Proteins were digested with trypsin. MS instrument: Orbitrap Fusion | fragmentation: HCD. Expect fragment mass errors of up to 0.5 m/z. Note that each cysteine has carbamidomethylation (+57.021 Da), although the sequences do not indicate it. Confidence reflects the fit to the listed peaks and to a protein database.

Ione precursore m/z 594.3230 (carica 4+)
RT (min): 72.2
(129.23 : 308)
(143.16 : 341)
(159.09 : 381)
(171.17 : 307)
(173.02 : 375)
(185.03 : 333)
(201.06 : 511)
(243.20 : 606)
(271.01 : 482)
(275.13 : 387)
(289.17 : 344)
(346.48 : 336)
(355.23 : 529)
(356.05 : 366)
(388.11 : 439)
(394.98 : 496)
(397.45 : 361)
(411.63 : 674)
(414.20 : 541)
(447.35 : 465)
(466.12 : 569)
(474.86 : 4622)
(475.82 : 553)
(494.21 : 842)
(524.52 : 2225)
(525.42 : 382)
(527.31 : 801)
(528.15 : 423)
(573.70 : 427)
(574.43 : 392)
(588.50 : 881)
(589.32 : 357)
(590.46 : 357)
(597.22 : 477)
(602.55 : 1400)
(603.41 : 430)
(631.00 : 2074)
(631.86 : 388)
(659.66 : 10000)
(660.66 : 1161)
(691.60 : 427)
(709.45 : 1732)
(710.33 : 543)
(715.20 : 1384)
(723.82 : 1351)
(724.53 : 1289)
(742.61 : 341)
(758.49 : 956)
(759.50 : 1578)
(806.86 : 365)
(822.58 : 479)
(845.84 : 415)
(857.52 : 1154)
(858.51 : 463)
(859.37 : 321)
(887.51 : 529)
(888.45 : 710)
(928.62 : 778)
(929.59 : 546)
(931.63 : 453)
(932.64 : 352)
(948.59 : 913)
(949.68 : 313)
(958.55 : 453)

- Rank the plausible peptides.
  KWVISAGDAEGGGVVPFLYRPR 99%

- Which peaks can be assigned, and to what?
  948.59 -> y7 | 474.86 -> y7++ | 524.52 -> y8++ | 602.55 -> y10++ | 631.00 -> y11++ | 659.66 -> y12++ | 723.82 -> y13++ | 759.50 -> y14++ | 414.20 -> b3 | 527.31 -> b4 | 742.61 -> b7 | 857.52 -> b8 | 928.62 -> b9 | 715.20 -> y13-H2O++ | 159.09 -> W immonium | 858.51 -> b8 M+1 | 929.59 -> b9 M+1 | 949.68 -> y7 M+1

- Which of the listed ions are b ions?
  b3, b4, b7, b8 and b9.